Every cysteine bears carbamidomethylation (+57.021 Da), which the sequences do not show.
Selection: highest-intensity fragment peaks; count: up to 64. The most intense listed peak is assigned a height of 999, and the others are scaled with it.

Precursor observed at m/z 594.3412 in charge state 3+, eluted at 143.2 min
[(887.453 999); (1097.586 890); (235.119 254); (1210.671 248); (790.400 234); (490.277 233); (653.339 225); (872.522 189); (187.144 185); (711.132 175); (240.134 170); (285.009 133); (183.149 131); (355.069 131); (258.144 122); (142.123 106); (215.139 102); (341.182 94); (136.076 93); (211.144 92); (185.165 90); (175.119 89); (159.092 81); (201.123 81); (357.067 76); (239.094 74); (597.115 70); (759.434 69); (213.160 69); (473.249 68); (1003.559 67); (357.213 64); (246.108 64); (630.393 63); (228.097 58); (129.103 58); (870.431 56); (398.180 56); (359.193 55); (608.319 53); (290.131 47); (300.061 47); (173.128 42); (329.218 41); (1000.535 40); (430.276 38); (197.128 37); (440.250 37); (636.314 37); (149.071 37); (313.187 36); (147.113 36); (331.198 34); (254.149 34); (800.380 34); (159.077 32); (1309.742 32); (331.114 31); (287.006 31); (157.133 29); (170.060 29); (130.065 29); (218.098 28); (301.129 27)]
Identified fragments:
mz,ion
175.119,y(1)
490.277,y(4)
653.339,y(5)
790.400,y(6)
887.453,y(7)
1000.535,y(8)
1097.586,y(9)
1210.671,y(10)
1309.742,y(11)
215.139,b(2)
359.193,b(4)
473.249,y(4)-NH3
636.314,y(5)-NH3
870.431,y(7)-NH3
197.128,b(2)-H2O
254.149,b(3)-H2O
341.182,b(4)-H2O
187.144,a(2)
331.198,a(4)
159.077,int(TG)
173.128,int(SL-CO)
183.149,int(LP-CO)
185.165,int(LV-CO)
201.123,int(SL)
211.144,int(LP)
213.160,int(LV)
228.097,int(TGS-H2O)
235.119,int(PH)
240.134,int(GSL-H2O)
246.108,int(TGS)
258.144,int(GSL)
301.129,int(HY)
357.213,int(GSLV)
398.180,int(PHY)
608.319,int(PIPHY)
136.076,imm Y
Peptide matches:
#1 ITGSLVLPIPHYPAFR	confident
Modifications: none | Precursor error: -1.0 ppm | Explained intensity: 74% | Bond coverage: 11 of 15 | Source protein: Voltage-dependent anion-selective channel,putative (G4M1U8) | Location: 135-150

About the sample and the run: Species sampled: Schistosoma mansoni. Digestion enzyme: trypsin.